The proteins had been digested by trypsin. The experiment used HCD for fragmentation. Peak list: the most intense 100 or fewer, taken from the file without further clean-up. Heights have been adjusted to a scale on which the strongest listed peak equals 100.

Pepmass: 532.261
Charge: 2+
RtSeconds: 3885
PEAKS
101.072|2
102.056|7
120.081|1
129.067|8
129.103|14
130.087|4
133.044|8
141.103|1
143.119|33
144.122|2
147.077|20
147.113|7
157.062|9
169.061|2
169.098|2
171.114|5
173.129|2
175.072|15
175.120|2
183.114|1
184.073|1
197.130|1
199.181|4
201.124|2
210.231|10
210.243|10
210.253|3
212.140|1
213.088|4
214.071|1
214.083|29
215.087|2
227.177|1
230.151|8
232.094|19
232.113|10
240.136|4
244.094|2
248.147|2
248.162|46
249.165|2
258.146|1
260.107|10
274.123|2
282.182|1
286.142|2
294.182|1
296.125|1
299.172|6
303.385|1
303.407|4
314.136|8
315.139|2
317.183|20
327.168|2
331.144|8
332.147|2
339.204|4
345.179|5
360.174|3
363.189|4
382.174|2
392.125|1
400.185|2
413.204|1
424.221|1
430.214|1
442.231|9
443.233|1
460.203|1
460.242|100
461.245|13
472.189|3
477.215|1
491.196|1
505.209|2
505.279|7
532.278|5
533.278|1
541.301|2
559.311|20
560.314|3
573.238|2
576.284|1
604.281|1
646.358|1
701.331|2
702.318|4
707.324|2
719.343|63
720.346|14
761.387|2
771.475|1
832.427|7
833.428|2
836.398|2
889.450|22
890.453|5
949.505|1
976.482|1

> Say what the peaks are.
y4 (460.242), y6 (719.343), y2 (248.162), int. GI-CO (143.119), b3-H2O (214.083), y8 (889.450), a2 (147.077), a4 (317.183), y5 (559.311), b3 (232.094), b2 (175.072), y6 isotope (720.346), y1-H2O (129.103), y4 isotope (461.245), int. C[+57.0215]V-CO (232.113), int. C[+57.0215]V (260.107), y4-H2O (442.231), b2-H2O (157.062), y2-H2O (230.151), int. PDT (314.136), int. GIC[+57.0215] (331.144), C(cam) immonium (133.044), y7 (832.427), y1 (147.113), int. GI (171.114), b4 (345.179), y8 isotope (890.453), y1-NH3 (130.087), int. SGI-H2O (240.136), y6-NH3 (702.318), int. PD (213.088), y3 (363.189), y5 isotope (560.314), int. C[+57.0215]VPD (472.189), y6 2+ (360.174), b7 (701.331), b4-H2O (327.168), y2 isotope (249.165), int. IC[+57.0215] (274.123), y7 isotope (833.428), int. GIC[+57.0215] isotope (332.147), b5 (505.209), b3-H2O isotope (215.087), int. PDT isotope (315.139), int. GI-CO isotope (144.122), y5-H2O (541.301), int. GIC[+57.0215]V (430.214), a5 (477.215), int. PDT-H2O (296.125), b6 (604.281), a6 (576.284), int. VP (197.130), int. VPDT (413.204), y4-H2O isotope (443.233), y9 (976.482), int. SGI (258.146)

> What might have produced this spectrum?
SSGIC[+57.0215]VPDTK
Confidence: 99%

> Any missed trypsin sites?
None present.

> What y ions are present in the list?
y1, y2, y3, y4, y5, y6, y7, y8 and y9.